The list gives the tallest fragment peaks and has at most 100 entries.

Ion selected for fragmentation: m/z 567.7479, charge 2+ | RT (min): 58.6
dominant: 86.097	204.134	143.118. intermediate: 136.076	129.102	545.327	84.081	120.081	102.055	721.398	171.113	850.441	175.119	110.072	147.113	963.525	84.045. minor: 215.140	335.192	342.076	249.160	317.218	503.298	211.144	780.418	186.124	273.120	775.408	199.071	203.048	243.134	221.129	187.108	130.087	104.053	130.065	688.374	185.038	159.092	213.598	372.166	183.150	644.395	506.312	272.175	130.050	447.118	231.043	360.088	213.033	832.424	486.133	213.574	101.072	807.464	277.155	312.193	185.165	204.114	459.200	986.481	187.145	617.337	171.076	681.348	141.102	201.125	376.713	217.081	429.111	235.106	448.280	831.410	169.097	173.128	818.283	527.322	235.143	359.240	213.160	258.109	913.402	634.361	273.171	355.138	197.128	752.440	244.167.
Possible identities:
1. C(+39.99)SESGQWIGK - 75%
Assignments: 86.097 -> imm L/I | 204.134 -> y2 | 129.102 -> y1-18 | 84.081 -> imm K-17 | 102.055 -> imm E | 147.113 -> y1 | 84.045 -> imm E-18 | 342.076 -> b3-18 | 317.218 -> y3 | 503.298 -> y4 | 186.124 -> y2-18 | 273.120 -> int(SGQ) | 775.408 -> y7 | 203.048 -> a2 | 187.108 -> y2-17 | 130.087 -> y1-17 | 688.374 -> y6 | 159.092 -> imm W | 372.166 -> int(GQW) | 447.118 -> b4 | 231.043 -> b2 | 360.088 -> b3 | 213.033 -> b2-18 | 486.133 -> b5-18 | 101.072 -> imm Q | 459.200 -> int(SGQW) | 429.111 -> b4-18 | 818.283 -> b7

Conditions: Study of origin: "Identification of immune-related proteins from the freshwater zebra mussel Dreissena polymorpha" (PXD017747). Sample origin: Dreissena polymorpha. Proteins were digested with trypsin. The instrument in this experiment was Q Exactive HF.